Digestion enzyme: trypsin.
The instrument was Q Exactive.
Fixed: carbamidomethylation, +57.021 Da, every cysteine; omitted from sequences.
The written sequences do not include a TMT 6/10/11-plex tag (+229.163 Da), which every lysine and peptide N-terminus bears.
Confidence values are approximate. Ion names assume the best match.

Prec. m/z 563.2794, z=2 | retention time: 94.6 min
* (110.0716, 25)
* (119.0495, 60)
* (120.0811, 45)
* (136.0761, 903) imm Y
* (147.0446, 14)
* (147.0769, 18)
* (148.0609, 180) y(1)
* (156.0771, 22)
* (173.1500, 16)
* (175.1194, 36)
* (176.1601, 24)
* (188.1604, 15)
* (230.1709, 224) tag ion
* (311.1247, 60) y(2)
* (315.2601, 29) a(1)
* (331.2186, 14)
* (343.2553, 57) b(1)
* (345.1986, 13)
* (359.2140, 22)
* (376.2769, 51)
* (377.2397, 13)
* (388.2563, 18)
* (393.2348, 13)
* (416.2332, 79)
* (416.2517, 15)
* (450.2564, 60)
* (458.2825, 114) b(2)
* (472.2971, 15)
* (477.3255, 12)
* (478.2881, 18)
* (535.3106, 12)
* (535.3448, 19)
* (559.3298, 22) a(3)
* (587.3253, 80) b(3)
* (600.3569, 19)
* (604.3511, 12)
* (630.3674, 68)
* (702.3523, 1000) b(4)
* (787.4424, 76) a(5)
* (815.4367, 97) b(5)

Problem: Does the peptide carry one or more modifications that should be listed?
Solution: No modification to report.

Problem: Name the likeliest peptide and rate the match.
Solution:
1. LDEDLYE | probable, 95%

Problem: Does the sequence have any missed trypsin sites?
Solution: No missed cleavages.

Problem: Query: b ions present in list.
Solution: b1, b2, b3, b4 and b5.

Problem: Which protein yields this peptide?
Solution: Phenylalanine--tRNA ligase alpha subunit (FRS2, P15625), residues 497 to 503.